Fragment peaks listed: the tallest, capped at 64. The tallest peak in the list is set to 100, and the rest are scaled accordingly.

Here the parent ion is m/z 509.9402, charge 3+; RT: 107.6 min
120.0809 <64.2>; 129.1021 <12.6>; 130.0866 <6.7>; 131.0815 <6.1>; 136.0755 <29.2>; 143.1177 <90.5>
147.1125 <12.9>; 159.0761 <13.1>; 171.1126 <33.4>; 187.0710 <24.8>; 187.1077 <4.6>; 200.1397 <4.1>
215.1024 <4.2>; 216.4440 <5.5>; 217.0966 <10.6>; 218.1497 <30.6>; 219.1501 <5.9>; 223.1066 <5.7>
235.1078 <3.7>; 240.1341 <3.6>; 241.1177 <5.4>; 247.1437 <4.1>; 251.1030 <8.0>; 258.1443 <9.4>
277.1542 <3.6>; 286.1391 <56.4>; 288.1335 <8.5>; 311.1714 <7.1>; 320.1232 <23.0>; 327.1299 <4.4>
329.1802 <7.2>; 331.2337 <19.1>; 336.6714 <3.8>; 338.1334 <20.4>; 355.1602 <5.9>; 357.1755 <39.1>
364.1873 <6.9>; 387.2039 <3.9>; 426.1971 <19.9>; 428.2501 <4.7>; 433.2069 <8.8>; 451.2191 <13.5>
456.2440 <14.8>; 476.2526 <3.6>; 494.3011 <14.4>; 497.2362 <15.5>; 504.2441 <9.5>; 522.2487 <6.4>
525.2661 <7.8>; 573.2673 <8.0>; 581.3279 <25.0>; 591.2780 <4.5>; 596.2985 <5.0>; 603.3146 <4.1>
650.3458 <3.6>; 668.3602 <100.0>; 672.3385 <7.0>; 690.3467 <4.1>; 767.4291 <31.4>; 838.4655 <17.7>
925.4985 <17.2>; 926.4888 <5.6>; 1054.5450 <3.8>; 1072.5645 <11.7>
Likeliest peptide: AVDAVFSAVSSYLAK, confident, 99%
Modifications: none; Precursor error: +0.5 ppm; Explained intensity: 86%; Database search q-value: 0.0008; Protein's organism: Streptococcus mutans; Cleavage: one end was not made by the enzyme; Order not fixed by the main ion series: A1-V2
Fragment annotation:
120.08 immonium F
129.10 y(1)-H2O
130.09 y(1)-NH3
131.08 internal SA-CO
136.08 immonium Y
143.12 a(2)
147.11 y(1)
159.08 internal SA
171.11 b(2)
187.07 internal DA
187.11 internal VS
200.14 y(2)-H2O
215.10 internal VD
217.10 internal FS-H2O
218.15 y(2)
219.15 internal VF-CO
223.11 internal SY-CO
235.11 internal FS
247.14 internal VF
251.10 internal SY
258.14 a(3)
277.15 internal YL
286.14 b(3)
320.12 internal SSY-H2O
329.18 a(4)
331.23 y(3)
338.13 internal SSY
357.18 b(4)
364.19 internal SYL
428.25 a(5)
433.21 internal DAVF
451.22 internal SSYL
456.24 b(5)
494.30 y(4)
581.33 y(5)
603.31 b(6)
650.35 y(6)-H2O
668.36 y(6)
672.34 b(7)-H2O
690.35 b(7)
767.43 y(7)
838.47 y(8)
925.50 y(9)
1072.56 y(10)

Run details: The biological source of the sample is Streptococcus mutans serotype C. Sample conditions: material: cytoplasmic membrane; medium: Terleckyj defined medium; genotype: sfp deletion. Proteins were digested with trypsin. Data acquired on Q Exactive HF.